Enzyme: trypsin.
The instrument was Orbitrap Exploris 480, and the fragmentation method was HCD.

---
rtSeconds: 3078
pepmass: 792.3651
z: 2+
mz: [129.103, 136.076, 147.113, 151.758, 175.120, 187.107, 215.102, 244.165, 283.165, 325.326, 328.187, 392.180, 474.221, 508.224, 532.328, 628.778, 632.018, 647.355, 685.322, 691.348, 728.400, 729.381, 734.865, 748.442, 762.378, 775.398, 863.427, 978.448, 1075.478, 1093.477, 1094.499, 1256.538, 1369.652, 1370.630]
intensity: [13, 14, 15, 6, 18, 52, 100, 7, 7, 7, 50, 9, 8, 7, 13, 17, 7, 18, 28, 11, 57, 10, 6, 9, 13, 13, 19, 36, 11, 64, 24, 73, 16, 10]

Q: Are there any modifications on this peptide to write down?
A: None.

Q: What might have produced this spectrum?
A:
1) DVLYDDTDDRAGTK | 99%

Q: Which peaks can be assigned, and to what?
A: 215.102 is b2; 1256.538 is y11; 1093.477 is y10; 187.107 is a2; 328.187 is b3; 978.448 is y9; 685.322 is y12^2+; 863.427 is y8; 647.355 is y6; 628.778 is y11^2+; 147.113 is y1; 136.076 is imm(Y); 532.328 is y5; 762.378 is y7; 129.103 is y1-H2O; 1075.478 is y10-H2O; 392.180 is LYD internal

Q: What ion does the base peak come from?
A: At m/z 215.102: b2, corresponding to the first 2 residues (DV), charge 1+.

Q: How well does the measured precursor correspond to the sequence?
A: Referenced to the computed m/z of 792.3628, the error is +2.9 ppm.

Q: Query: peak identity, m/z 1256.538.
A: At m/z 1256.538 the ion is y11, which denotes the last 11 residues (YDDTDDRAGTK), charge 1+.